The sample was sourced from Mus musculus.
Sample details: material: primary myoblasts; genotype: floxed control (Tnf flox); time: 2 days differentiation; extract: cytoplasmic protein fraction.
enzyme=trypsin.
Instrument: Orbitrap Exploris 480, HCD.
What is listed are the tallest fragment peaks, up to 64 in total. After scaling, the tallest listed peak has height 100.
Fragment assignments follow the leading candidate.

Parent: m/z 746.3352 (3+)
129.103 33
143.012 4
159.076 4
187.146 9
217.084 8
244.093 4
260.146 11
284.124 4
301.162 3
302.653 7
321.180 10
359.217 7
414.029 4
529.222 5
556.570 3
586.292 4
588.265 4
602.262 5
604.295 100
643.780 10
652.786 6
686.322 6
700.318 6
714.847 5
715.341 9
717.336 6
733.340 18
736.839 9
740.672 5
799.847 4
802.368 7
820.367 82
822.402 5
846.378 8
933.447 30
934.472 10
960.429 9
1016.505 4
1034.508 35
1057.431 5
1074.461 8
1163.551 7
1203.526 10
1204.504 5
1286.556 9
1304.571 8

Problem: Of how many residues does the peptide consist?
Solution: 20 residues in total.

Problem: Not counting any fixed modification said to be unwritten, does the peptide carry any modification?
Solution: No, none.

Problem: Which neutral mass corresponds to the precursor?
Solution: Taking the proton mass 1.00728 off the m/z and then multiplying by 3 gives 2235.984 Da.

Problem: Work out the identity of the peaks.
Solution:
mz,ion
321.180,y3
604.295,y6
302.653,y6 2+
733.340,y7
820.367,y8
933.447,y9
1034.508,y10
1163.551,y11
260.146,b2
359.217,b3
717.336,b6
846.378,b7
960.429,b8
1074.461,b9
1203.526,b10
602.262,b10 2+
1304.571,b11
652.786,b11 2+
129.103,y1-H2O
586.292,y6-H2O
715.341,y7-H2O
802.368,y8-H2O
1016.505,y10-H2O
1057.431,b9-NH3
529.222,b9-NH3 2+
1286.556,b11-H2O
643.780,b11-H2O 2+
700.318,b12-H2O 2+
740.672,parent-NH3 3+
217.084,SE internal
244.093,EN internal

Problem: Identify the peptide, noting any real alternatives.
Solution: MKVENDENNETLSEPGESSK - 0.99

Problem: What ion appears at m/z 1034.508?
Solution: m/z 1034.508 corresponds to y10, i.e. the last 10 residues (TLSEPGESSK), charge 1+.

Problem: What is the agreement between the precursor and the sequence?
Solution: Against the calculated m/z of 746.3340, the error is +1.6 ppm.

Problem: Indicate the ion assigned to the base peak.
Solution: m/z 604.295 is due to y6, that is, the last 6 residues (PGESSK), charge 1+.